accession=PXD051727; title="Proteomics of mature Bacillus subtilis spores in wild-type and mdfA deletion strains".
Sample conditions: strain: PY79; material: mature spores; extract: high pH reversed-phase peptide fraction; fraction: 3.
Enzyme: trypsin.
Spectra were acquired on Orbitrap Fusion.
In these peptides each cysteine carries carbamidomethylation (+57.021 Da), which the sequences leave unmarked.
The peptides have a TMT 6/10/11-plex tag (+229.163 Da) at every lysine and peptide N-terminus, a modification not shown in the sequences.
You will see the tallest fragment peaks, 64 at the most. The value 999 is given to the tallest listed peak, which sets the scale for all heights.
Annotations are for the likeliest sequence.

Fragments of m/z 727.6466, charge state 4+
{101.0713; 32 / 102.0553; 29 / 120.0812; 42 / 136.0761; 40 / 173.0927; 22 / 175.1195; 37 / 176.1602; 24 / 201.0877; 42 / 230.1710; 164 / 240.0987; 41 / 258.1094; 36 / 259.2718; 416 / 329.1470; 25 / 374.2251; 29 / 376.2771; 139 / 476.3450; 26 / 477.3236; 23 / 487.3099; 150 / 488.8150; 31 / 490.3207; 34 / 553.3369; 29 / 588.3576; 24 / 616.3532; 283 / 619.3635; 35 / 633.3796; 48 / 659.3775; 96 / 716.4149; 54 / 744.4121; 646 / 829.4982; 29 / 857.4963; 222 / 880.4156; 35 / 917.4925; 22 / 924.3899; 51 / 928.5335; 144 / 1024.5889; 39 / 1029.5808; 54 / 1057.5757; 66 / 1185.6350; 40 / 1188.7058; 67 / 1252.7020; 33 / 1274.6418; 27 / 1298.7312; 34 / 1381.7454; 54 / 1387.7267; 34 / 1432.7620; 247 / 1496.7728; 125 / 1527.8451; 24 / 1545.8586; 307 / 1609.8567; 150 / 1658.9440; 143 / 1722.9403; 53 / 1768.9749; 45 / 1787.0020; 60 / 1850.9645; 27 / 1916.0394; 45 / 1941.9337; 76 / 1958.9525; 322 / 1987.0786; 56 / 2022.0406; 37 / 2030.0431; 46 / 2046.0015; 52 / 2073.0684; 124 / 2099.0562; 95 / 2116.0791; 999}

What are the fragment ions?
m/z 376.2771: y1 +K
m/z 490.3207: y2 +N
m/z 619.3635: y3 +E
m/z 488.8150: y4^2 +K
m/z 553.3369: y5^2 +E
m/z 1252.7020: y6 +M[Oxidation]
m/z 1381.7454: y7 +E
m/z 1496.7728: y8 +D
m/z 1609.8567: y9 +L
m/z 1722.9403: y10 +L
m/z 374.2251: b2 +GS
m/z 487.3099: b3 +I
m/z 616.3532: b4 +E
m/z 744.4121: b5 +Q
m/z 857.4963: b6 +I
m/z 928.5335: b7 +A
m/z 1057.5757: b8 +E
m/z 1185.6350: b9 +Q
m/z 1298.7312: b10 +L
m/z 1188.7058: y6-CH4SO
m/z 1545.8586: y9-CH4SO
m/z 1658.9440: y10-CH4SO
m/z 1787.0020: y11-CH4SO
m/z 917.4925: y11-NH3^2
m/z 1916.0394: y12-CH4SO
m/z 1987.0786: y13-CH4SO
m/z 588.3576: a4
m/z 716.4149: a5
m/z 829.4982: a6
m/z 1029.5808: a8
m/z 329.1470: AEQ internal
m/z 101.0713: imm Q
m/z 102.0553: imm E
m/z 230.1710: intact tag

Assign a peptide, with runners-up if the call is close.
GSIEQIAEQLLDEM[Oxidation]EKENK
Est. probability: 0.99

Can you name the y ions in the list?
y1, y2, y3, y4, y5, y6, y7, y8, y9 and y10.

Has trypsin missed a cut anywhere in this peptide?
The peptide has 1, after K16.

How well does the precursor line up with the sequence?
A theoretical m/z of 727.6452 puts the error at +2.0 ppm.

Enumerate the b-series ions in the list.
b2, b3, b4, b5, b6, b7, b8, b9 and b10.